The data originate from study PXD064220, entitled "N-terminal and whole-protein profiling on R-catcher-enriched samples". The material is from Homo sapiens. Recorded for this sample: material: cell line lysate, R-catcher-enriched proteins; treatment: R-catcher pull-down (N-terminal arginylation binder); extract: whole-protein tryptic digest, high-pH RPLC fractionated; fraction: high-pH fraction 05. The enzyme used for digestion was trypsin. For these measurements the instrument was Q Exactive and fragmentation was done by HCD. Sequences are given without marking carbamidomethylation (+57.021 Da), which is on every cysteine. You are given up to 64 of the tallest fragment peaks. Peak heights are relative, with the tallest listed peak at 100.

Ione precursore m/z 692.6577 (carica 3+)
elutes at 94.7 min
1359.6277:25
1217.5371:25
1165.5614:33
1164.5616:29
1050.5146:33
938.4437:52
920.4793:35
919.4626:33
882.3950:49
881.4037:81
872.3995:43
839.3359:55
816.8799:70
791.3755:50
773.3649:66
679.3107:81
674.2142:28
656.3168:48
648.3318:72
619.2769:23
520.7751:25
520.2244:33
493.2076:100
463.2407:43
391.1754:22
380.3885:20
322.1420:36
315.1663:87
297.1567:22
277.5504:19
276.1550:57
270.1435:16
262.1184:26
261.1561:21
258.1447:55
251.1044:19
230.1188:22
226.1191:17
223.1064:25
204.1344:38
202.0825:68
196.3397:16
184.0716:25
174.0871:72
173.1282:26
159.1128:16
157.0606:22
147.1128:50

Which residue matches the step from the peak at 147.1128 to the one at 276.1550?
The gap amounts to 129.0422; the matching residue is glutamate (E) at residue mass 129.0426.

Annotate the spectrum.
147.1128 is y1, 174.0871 is a2, 184.0716 is b2-H2O, 202.0825 is b2, 223.1064 is int(SY-CO), 251.1044 is int(SY), 258.1447 is y2-H2O, 262.1184 is int(FN), 276.1550 is y2, 297.1567 is b3-H2O, 315.1663 is b3, 322.1420 is int(SYA), 520.2244 is y4, 656.3168 is y11^2, 773.3649 is y13^2, 791.3755 is y7, 816.8799 is y14^2, 872.3995 is y15-H2O^2, 881.4037 is y15^2, 919.4626 is y8, 1050.5146 is y9, 1164.5616 is y10, 1165.5614 is y10 13C

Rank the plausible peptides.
{"NSLESYAFNMKATVEDEK": "near certain"}

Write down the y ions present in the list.
y1, y2, y4, y7, y8, y9, y10, y11, y13, y14 and y15.